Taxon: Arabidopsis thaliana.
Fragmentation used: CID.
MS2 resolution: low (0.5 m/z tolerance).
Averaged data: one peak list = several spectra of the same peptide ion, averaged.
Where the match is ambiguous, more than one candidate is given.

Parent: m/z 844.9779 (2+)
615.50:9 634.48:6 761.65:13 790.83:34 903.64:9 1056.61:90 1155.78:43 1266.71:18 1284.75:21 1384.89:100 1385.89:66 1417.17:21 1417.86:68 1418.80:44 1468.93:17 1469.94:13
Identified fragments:
  615.50 b3-H2O+
  1056.61 y10+
  1155.78 y11+
  1266.71 y12-NH3+
  1417.86 b11+
  1418.80 b11+ iso1
Putative peptide: (itraq8)-TQVGLVVESAEPR [90%]
Elemental formula: C66[13C]7H125N20[15N]O24; Calculated monoisotopic mass: 1687.9412 Da; Cleavages seen: 3 of 12; Protein match: Glutamate synthase 1 [NADH], chloroplastic (GLT1, Q9LV03); Protein positions: 783-795; Order not fixed by the main ion series: T1-Q2, G4-E11, P12-R13